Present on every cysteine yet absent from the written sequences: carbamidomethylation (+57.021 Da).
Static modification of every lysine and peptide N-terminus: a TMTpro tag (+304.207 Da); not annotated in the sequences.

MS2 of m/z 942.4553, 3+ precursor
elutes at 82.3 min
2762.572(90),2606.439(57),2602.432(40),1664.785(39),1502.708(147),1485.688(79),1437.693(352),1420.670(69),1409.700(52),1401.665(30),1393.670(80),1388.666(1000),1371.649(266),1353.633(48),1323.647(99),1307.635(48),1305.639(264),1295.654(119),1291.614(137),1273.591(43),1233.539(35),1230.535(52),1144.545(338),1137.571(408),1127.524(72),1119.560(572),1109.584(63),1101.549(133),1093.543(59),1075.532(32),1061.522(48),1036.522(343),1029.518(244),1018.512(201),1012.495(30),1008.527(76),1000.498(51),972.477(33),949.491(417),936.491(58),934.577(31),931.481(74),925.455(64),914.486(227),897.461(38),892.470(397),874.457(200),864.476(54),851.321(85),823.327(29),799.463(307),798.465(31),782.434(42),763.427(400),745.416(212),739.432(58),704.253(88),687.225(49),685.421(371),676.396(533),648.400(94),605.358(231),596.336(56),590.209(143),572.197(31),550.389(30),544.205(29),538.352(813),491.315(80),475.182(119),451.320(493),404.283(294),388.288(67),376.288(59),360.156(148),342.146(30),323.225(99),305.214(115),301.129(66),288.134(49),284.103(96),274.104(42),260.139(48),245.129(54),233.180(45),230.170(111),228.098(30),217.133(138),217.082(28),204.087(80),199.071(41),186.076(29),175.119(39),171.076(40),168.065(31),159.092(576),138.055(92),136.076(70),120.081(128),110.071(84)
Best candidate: VSNASEGSTWNPFDDDNFSK
How sure: firm
PTMs: only the fixed ones
Formula: C111[13C]14H183N27[15N]4O43
Monoisotopic mass: 2824.3437 Da
Intensity explained: 83%
Backbone bonds with an ion: 19 of 19
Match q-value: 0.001
Observed mass: 2824.344 Da
Specificity: one end was not made by the enzyme
Order not shown by the fragments: none
Fragment assignments:
- 451.32: y1
- 538.35: y2
- 685.42: y3
- 799.46: y4
- 914.49: y5
- 1029.52: y6
- 1144.55: y7
- 1291.61: y8
- 1388.67: y9
- 1502.71: y10
- 404.28: b1
- 491.32: b2
- 605.36: b3
- 676.40: b4
- 763.43: b5
- 892.47: b6
- 949.49: b7
- 1036.52: b8
- 1137.57: b9
- 1323.65: b10
- 1437.69: b11
- 782.43: y4-NH3
- 897.46: y5-NH3
- 1012.50: y6-NH3
- 1127.52: y7-NH3
- 1371.65: y9-NH3
- 1485.69: y10-NH3
- 745.42: b5-H2O
- 874.46: b6-H2O
- 931.48: b7-H2O
- 1018.51: b8-H2O
- 1119.56: b9-H2O
- 1305.64: b10-H2O
- 1420.67: b11-NH3
- 1664.79: b13-NH3
- 376.29: a1
- 648.40: a4
- 864.48: a6
- 1008.53: a8
- 1295.65: a10
- 1409.70: a11
- 199.07: int SE-H2O
- 217.08: int SE
- 217.13: int PF-CO
- 245.13: int PF
- 260.14: int TW-CO
- 274.10: int SEG
- 288.13: int TW
- 301.13: int WN
- 360.16: int PFD
- 475.18: int PFDD
- 590.21: int PFDDD
- 704.25: int PFDDDN
- 120.08: imm. F
- 159.09: imm. W
- 305.21: whole tag

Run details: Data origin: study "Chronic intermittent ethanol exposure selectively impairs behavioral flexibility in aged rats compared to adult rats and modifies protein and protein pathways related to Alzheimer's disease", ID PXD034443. Biological source: Rattus norvegicus. Conditions of this sample: material: hippocampus; time: young adult (8 weeks old at start); tmt mix: ethanol gavage and water gavage rats; fraction: 22. Digestion: trypsin. Instrument used: Q Exactive HF.